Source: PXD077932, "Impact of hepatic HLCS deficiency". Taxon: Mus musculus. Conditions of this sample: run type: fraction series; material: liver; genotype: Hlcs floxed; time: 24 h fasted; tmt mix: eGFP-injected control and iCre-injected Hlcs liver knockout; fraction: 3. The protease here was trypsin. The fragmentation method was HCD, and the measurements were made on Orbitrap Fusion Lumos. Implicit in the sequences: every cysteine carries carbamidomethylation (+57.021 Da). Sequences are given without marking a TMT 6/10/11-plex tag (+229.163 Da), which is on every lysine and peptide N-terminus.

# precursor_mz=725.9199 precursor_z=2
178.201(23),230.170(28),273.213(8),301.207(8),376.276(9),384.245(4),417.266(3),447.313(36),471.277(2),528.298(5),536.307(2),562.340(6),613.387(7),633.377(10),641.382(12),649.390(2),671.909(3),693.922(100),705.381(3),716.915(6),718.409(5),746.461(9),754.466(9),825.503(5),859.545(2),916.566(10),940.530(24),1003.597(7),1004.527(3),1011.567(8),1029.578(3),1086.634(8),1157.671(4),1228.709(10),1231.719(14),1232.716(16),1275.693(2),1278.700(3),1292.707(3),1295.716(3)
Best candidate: AM[Oxidation]SGLIADAK, 99%
Explained intensity: 76% | Source protein: Proteasome subunit alpha type-5 (Psma5, Q9Z2U1) | Organism: Mus musculus | Precursor neutral mass: 1449.825 Da | Order not shown by the fragments: none
Ion assignments: 376.276 is y1, 447.313 is y2, 562.340 is y3, 633.377 is y4, 746.461 is y5, 859.545 is y6, 916.566 is y7, 1003.597 is y8, 301.207 is b1, 705.381 is b5, 1004.527 is b8, 1086.634 is y9-64, 384.245 is b2-64, 471.277 is b3-64, 528.298 is b4-64, 641.382 is b5-64, 754.466 is b6-64, 825.503 is b7-64, 940.530 is b8-64, 1011.567 is b9-64, 273.213 is a1, 693.922 is parent-64^2+, 716.915 is parent-18^2+, 230.170 is cleaved tag